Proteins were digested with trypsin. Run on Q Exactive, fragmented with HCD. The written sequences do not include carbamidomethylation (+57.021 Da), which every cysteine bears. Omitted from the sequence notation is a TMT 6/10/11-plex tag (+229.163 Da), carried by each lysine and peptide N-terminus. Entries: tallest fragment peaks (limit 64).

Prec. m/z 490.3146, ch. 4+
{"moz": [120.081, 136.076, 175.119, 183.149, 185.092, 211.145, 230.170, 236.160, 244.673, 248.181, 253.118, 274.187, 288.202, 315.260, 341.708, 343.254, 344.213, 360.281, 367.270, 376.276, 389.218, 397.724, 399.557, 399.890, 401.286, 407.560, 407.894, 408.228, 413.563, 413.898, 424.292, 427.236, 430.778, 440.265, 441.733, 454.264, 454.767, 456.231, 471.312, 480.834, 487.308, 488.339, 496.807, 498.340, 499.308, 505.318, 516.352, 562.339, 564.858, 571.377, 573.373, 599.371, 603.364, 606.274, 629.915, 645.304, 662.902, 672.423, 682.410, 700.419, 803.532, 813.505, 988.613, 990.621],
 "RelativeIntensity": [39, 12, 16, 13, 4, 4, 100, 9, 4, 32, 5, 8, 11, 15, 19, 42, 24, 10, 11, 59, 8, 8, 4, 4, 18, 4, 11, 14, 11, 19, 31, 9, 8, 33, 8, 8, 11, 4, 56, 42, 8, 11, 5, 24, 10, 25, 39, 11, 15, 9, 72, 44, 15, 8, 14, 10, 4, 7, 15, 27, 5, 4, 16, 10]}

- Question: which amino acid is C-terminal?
  Lysine, K.

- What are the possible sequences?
  LQQTLNALNKK
Confidence: high

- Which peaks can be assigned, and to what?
  230.170 = intact tag | 315.260 = a1 | 343.254 = b1 | 367.270 = y2^2 | 376.276 = y1 | 424.292 = y3^2 | 471.312 = b2 | 480.834 = y4^2 | 516.352 = y5^2 | 564.858 = y6-NH3^2 | 571.377 = a3 | 573.373 = y6^2 | 599.371 = b3 | 629.915 = y7^2 | 672.423 = a4 | 682.410 = b4-H2O | 700.419 = b4 | 813.505 = b5

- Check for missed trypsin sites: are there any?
  After K10; 1 in total.

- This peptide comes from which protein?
  Ras GTPase-activating-like protein IQGAP2 (IQGAP2, Q13576), residues 1421 to 1431.

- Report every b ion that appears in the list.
  b1, b2, b3, b4 and b5.